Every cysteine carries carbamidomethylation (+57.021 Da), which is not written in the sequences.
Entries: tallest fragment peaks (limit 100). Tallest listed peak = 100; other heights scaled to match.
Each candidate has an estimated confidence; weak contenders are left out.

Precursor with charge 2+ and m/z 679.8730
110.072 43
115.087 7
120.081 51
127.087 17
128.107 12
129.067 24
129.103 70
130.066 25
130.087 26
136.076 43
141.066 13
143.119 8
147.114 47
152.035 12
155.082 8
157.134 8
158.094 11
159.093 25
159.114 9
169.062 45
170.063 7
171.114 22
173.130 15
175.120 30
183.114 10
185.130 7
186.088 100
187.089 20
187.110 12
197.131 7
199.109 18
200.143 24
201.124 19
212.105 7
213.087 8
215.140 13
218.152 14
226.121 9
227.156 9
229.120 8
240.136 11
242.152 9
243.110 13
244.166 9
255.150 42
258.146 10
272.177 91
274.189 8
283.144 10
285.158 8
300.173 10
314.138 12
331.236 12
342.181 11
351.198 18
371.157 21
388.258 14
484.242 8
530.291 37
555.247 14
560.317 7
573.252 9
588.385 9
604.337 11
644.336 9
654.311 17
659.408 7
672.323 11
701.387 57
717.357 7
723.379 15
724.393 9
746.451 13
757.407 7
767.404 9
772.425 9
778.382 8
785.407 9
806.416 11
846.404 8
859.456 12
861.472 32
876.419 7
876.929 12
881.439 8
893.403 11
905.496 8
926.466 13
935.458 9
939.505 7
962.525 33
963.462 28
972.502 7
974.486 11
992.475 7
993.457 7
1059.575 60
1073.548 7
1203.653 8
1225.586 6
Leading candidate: WLPTDSATVLQK
Probability: 99%
Matched intensity: 28%; Source protein: Laminin subunit beta-3 (LAMB3, Q13751); Protein positions: 920-931; Termini: one end was not made by the enzyme; Order not shown by the fragments: W1-L2, A7-V9, L10-Q11
Peak annotations: 129.103 (y1-H2O); 130.087 (y1-NH3); 147.114 (y1); 159.093 (W immonium); 258.146 (y2-NH3); 272.177 (a2); 300.173 (b2); 314.138 (int. PTD); 388.258 (y3); 530.291 (y10²⁺); 573.252 (int. PTDSAT); 659.408 (y6); 746.451 (y7); 861.472 (y8); 962.525 (y9); 1059.575 (y10)

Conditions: Source species: Homo sapiens. The study asks how the expression level of the dominant keratin 14 R125P mutation, which causes epidermolysis bullosa simplex, reshapes the adhesome and matrisome. Integrin adhesion complexes were isolated from isogenic human keratinocyte lines expressing defined ratios of wild-type and mutant K14 and quantified by label-free spectral-count proteomics. The sample: material: integrin adhesion complexes from keratinocytes; time: 72 h culture; extract: DTBP-crosslinked integrin adhesion complex isolation, in-gel trypsin digestion. Protein digestion was performed with trypsin. MS instrument: Q Exactive HF.